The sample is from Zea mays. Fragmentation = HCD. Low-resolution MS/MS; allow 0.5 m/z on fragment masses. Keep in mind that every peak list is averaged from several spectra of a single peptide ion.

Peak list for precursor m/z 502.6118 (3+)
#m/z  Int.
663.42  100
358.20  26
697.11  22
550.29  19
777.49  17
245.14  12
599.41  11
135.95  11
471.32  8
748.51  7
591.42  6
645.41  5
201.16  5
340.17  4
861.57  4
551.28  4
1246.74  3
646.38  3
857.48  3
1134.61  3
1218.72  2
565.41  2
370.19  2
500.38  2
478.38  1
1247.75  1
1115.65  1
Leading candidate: LYRDDLLEDLLK (0.90)
PTMs: none
Fragment ions: 135.95 is Imm-Y | 245.14 is y4++ | 599.41 is y5-H2O+ | 645.41 is b5-H2O+ | 663.42 is b5+ | 697.11 is y11++ | 1246.74 is b10+ | 1247.75 is b10+ isotope